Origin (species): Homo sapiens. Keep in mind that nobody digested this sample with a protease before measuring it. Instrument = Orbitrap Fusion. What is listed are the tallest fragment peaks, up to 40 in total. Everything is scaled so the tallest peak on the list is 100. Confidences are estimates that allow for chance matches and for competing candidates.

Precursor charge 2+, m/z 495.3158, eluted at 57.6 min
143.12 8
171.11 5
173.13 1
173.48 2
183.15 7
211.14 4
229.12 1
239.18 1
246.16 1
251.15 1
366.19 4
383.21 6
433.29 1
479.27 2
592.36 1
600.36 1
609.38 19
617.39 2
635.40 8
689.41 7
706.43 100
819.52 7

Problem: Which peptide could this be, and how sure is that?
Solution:
  GLLPLLHRA (99%)

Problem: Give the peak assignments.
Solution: {"706.43": "y6", "609.38": "y5", "143.12": "a2", "689.41": "y6-NH3", "183.15": "internal LP-CO", "819.52": "y7", "383.21": "y3", "171.11": "b2", "366.19": "y3-NH3", "211.14": "internal LP", "617.39": "internal PLLHR", "479.27": "y4-NH3", "246.16": "y2", "251.15": "internal LH", "592.36": "y5-NH3"}